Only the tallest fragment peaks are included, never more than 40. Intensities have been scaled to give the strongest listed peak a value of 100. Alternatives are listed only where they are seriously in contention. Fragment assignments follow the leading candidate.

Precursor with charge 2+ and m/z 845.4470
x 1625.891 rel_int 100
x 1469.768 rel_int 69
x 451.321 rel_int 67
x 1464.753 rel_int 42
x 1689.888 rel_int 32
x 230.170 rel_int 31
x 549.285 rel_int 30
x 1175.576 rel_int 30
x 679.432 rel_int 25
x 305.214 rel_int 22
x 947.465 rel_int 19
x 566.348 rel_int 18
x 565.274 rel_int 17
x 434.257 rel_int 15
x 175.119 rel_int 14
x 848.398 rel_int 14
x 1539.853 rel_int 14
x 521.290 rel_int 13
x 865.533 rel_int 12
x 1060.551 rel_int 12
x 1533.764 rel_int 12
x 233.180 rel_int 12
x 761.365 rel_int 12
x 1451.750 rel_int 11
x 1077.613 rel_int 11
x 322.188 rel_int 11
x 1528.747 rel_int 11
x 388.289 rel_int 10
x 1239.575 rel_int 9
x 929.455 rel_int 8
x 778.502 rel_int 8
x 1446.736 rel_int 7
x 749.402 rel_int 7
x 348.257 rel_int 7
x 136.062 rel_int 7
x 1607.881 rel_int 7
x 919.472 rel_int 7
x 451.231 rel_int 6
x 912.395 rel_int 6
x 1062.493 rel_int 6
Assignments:
m/z 451.321: y1+
m/z 1689.888: prec+
m/z 549.285: b2+
m/z 1175.576: b8-CH4SO+
m/z 679.432: y3+
m/z 305.214: intact tag
m/z 947.465: b6-CH4SO+
m/z 566.348: y2+
m/z 434.257: b1+
m/z 848.398: b5-CH4SO+
m/z 521.290: a2+
m/z 865.533: y5+
m/z 1060.551: b7-CH4SO+
m/z 761.365: b4-CH4SO+
m/z 1077.613: y7-CH4SO+
m/z 1239.575: b8+
m/z 778.502: y4+
m/z 912.395: b5+
Candidates:
#1 (+304.21)-EDM(+15.99)ESVLDK(+304.21) (confidence 99%)
Modified residues: a TMTpro tag on the N-terminus, oxidation on M3 and a TMTpro tag on K9; Molecular formula: C59[13C]14H122N12[15N]4O26S; Theoretical neutral mass: 1688.8788 Da; Intensity explained: 46%; Backbone bonds with an ion: 7 of 8; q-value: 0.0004; Source protein: Signal recognition particle receptor subunit alpha (SRPRA, P08240); Stretches of unproven order: M3-E4

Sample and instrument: Sample: Homo sapiens. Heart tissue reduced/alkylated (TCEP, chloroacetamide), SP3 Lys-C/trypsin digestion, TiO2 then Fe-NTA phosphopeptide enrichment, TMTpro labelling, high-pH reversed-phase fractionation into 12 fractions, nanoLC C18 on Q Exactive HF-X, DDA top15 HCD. Protease for the digest: trypsin. For these measurements the instrument was Q Exactive HF-X. Charge deconvolution was applied to those fragments whose charge was readable.